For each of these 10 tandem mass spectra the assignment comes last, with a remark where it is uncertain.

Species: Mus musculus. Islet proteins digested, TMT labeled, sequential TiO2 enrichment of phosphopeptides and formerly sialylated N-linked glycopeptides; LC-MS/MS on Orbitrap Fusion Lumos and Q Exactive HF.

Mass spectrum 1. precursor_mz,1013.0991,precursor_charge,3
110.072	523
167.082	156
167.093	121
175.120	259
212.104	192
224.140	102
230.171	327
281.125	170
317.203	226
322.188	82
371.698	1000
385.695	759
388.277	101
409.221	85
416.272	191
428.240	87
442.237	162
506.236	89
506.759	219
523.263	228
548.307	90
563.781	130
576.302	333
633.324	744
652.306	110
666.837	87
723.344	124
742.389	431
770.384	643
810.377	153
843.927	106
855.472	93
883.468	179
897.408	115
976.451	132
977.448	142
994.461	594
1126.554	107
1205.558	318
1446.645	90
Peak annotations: -
Proposed sequence: no confident match

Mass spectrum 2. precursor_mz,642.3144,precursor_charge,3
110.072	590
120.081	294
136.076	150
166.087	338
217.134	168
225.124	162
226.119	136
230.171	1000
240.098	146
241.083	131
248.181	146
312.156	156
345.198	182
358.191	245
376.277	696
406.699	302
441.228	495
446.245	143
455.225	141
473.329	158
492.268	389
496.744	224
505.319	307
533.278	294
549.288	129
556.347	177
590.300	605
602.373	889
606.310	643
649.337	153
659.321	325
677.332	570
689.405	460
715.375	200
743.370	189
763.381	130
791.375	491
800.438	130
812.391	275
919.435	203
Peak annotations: y1 +K[TMT6plex] at 376.28, y2 +E at 505.32, y3 +P at 602.37, y4 +S at 689.41, b2 +[TMT6plex]-FN[Deamidated] at 492.27, b3 +G at 549.29, b4 +G at 606.31, b5 +H at 743.37, y5-NH3 at 800.44, b6-H3PO4 at 812.39, b6-H3PO4++ at 406.70, b7-H3PO4++ at 455.23, a5 at 715.38, Imm-H at 110.07, Imm-F at 120.08, intact tag at 230.17
Proposed sequence: [TMT6plex]-FN[Deamidated]GGHS[Phospho]PTQSPEK[TMT6plex] [secure]

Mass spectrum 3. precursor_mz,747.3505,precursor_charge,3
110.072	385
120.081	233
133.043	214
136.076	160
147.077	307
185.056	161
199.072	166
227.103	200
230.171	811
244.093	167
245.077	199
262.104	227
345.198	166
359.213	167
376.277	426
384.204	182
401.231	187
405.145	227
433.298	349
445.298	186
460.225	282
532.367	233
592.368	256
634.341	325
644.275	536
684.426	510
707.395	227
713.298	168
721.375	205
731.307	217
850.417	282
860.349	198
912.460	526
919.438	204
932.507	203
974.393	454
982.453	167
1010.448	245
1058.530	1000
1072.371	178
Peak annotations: y1 +K[TMT6plex] at 376.28, b1 +[TMT6plex]-E at 359.21, b4 +FGA at 634.34, b5 +S at 721.38, b6 +E at 850.42, b7 +C[Carbamidomethyl] at 1010.45, y2-H3PO4 at 445.30, y3-H3PO4 at 592.37, y4-H3PO4 at 707.40, y6-H3PO4 at 932.51, a7 at 982.45, Imm-F at 120.08, Imm-C(cam) at 133.04, intact tag at 230.17
Proposed sequence: [TMT6plex]-EFGASEC[Carbamidomethyl]ISPQDFS[Phospho]K[TMT6plex] [secure]

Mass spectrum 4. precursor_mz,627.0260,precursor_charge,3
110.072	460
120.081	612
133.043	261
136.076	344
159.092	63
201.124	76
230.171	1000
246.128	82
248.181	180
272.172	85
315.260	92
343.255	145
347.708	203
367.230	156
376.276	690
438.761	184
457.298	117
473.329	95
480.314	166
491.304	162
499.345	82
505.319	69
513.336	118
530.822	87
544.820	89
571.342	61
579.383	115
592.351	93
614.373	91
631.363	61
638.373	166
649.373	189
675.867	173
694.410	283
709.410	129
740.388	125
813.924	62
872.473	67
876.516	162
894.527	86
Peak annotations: y1 +K[TMT6plex] at 376.28, y2 +N[Deamidated] at 491.30, y3 +F at 638.37, y4 +A at 709.41, y5 +Y at 872.47, b1 +[TMT6plex]-H at 367.23, b2 +L at 480.31, b3 +V at 579.38, b4 +N[Deamidated] at 694.41, b4++ at 347.71, b6 +IS at 894.53, b6-H2O at 876.52, b6-H2O++ at 438.76, internal IS at 201.12, Imm-H at 110.07, Imm-F at 120.08, Imm-Y at 136.08, intact tag at 230.17
Proposed sequence: [TMT6plex]-HLVN[Deamidated]ISLYAFN[Deamidated]K[TMT6plex] [probable]

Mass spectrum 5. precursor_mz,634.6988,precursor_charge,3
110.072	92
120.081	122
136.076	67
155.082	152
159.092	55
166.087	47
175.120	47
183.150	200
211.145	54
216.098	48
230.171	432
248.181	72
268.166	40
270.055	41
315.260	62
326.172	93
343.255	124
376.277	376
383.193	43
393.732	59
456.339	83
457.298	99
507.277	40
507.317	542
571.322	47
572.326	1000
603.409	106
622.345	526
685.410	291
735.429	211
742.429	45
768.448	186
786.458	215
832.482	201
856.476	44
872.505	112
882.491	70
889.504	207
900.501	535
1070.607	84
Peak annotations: y1 +K[TMT6plex] at 376.28, y2 +M at 507.32, y3 +D at 622.35, y4 +L at 735.43, y5 +P at 832.48, y6 +G at 889.50, b1 +[TMT6plex]-L at 343.26, b2 +N at 457.30, b3 +N[Deamidated] at 572.33, b4 +I at 685.41, b5 +T at 786.46, b6 +N at 900.50, b8 +IG at 1070.61, b5-H2O at 768.45, b6-H2O at 882.49, a1 at 315.26, a6 at 872.51, internal GP at 155.08, internal PL-CO at 183.15, internal PL at 211.15, internal TN at 216.10, internal IGP at 268.17, internal PLD at 326.17, internal GPLD at 383.19, intact tag at 230.17
Proposed sequence: [TMT6plex]-LNN[Deamidated]ITNIGPLDMK[TMT6plex] [probable]

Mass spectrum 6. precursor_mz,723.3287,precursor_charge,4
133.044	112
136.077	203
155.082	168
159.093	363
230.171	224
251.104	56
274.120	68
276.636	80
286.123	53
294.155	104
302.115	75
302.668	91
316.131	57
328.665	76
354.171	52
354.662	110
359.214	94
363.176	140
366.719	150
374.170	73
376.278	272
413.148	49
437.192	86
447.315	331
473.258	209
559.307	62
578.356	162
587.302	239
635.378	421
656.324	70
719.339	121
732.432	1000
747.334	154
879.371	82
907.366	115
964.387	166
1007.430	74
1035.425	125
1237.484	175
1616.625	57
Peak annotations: y1 +K[TMT6plex] at 376.28, y2 +A at 447.32, y3 +M at 578.36, y4 +G at 635.38, y5 +P at 732.43, y5++ at 366.72, b1 +[TMT6plex]-E at 359.21, b2 +N at 473.26, b3 +N at 587.30, b4 +C[Carbamidomethyl] at 747.33, b5 +C[Carbamidomethyl] at 907.37, b6 +G at 964.39, b7 +A at 1035.43, b9 +SN[Deamidated] at 1237.48, b12 +YTD at 1616.63, a3 at 559.31, a4 at 719.34, a5 at 879.37, a7 at 1007.43, internal PG at 155.08, internal DW-CO at 274.12, internal PGM at 286.12, internal DW at 302.12, internal WE at 316.13, Imm-C(cam) at 133.04, Imm-Y at 136.08, Imm-W at 159.09, intact tag at 230.17
Proposed sequence: [TMT6plex]-ENNC[Carbamidomethyl]C[Carbamidomethyl]GASN[Deamidated]YTDWENIPGMAK[TMT6plex] [favoured]; else [TMT6plex]-ENNC[Carbamidomethyl]C[Carbamidomethyl]GASNYTDWEN[Deamidated]IPGMAK[TMT6plex] [outside chance]

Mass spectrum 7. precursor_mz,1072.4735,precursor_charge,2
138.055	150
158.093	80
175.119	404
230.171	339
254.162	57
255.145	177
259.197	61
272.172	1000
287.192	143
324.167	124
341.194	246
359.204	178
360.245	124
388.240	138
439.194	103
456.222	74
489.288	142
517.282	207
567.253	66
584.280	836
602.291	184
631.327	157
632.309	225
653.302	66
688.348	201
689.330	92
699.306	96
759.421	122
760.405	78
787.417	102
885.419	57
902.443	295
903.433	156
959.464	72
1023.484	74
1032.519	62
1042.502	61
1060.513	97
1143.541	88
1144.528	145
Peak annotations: -
Proposed sequence: none found

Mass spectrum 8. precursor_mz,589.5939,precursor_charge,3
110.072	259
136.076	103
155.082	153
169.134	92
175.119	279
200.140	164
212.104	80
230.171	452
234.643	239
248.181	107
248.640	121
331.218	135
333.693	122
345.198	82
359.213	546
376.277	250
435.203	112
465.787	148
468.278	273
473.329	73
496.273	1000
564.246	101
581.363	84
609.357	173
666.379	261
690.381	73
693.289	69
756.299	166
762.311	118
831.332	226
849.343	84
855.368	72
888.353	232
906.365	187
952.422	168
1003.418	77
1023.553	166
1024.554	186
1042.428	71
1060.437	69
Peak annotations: y1 +R at 175.12, y3 +ME at 435.20, y4 +E at 564.25, y5 +Q[Deamidated] at 693.29, b1 +[TMT6plex]-E at 359.21, b2 +H at 496.27, b2++ at 248.64, b3 +L at 609.36, b4 +G at 666.38, b4++ at 333.69, y6-H3PO4 at 762.31, y7-H3PO4 at 849.34, y8-H3PO4 at 906.37, y9-H3PO4 at 1003.42, y10-H3PO4 at 1060.44, a1 at 331.22, a2 at 468.28, a3 at 581.36, internal GP at 155.08, internal GPG at 212.10, Imm-H at 110.07, intact tag at 230.17
Proposed sequence: [TMT6plex]-EHLGPGSS[Phospho]Q[Deamidated]EMER [probable]; else [TMT6plex]-EHLGPGS[Phospho]SQ[Deamidated]EMER [outside chance]

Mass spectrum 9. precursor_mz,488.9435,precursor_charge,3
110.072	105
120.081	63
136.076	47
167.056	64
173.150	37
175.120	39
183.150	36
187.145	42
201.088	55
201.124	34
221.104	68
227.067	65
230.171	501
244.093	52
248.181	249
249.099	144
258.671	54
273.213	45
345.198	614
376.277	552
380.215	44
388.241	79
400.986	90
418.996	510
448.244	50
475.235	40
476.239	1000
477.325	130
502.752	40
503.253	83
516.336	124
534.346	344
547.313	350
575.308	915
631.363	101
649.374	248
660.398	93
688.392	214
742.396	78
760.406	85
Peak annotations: y1 +K[TMT6plex] at 376.28, y2 +T at 477.33, y3 +G at 534.35, y4 +N[Deamidated] at 649.37, b1 +[TMT6plex]-N[Deamidated] at 345.20, b2 +M at 476.24, b3 +V at 575.31, b4 +L at 688.39, y3-H2O at 516.34, y3-H2O++ at 258.67, y4-H2O at 631.36, y5-NH3 at 760.41, y5-H2O++ at 380.22, a2 at 448.24, a3 at 547.31, a4 at 660.40, internal QN[Deamidated] at 244.09, intact tag at 230.17
Proposed sequence: [TMT6plex]-N[Deamidated]MVLQN[Deamidated]GTK[TMT6plex] [secure]

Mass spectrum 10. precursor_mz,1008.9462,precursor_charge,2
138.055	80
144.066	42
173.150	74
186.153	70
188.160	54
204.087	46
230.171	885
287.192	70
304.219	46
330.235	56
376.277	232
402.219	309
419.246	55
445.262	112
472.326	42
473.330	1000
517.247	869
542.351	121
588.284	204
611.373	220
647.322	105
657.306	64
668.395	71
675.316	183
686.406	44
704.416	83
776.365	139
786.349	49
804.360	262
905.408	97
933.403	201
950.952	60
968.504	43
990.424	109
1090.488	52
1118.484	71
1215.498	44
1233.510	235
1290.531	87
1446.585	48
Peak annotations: y1 +K[TMT6plex] at 376.28, y2 +P at 473.33, b1 +[TMT6plex]-G at 287.19, b2 +D at 402.22, b3 +D at 517.25, b4 +A at 588.28, b5 +S at 675.32, b6 +E at 804.36, b7 +E at 933.40, b8 +G at 990.42, b9 +Q at 1118.48, b10 +N[Deamidated] at 1233.51, b11 +G at 1290.53, y3-H3PO4 at 542.35, y5-H3PO4 at 686.41, b5-H2O at 657.31, b6-H2O at 786.35, b10-H2O at 1215.50, b13-H3PO4 at 1446.59, a5 at 647.32, a6 at 776.37, a7 at 905.41, a9 at 1090.49, intact tag at 230.17
Proposed sequence: [TMT6plex]-GDDASEEGQN[Deamidated]GSS[Phospho]PK[TMT6plex] [probable]